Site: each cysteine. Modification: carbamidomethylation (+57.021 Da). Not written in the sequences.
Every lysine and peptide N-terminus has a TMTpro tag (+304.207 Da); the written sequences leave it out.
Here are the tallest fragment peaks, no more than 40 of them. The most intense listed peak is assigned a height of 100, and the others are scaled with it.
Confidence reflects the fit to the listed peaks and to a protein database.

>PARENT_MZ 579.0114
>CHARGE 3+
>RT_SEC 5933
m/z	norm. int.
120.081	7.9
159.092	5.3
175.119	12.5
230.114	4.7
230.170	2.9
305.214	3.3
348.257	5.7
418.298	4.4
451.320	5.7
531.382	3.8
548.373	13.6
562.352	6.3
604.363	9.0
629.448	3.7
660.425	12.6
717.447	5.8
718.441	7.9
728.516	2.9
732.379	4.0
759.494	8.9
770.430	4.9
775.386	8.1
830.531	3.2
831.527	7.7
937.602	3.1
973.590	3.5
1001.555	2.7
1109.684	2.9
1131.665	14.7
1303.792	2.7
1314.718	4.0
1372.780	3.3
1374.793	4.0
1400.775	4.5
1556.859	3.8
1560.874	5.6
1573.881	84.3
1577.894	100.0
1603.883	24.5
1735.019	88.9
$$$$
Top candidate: no reliable match
Measured neutral mass: 1734.012 Da

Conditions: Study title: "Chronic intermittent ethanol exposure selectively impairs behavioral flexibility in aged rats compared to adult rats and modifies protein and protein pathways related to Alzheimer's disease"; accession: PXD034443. The sample comes from Rattus norvegicus. Cleavage enzyme: trypsin. Data acquired on Q Exactive HF.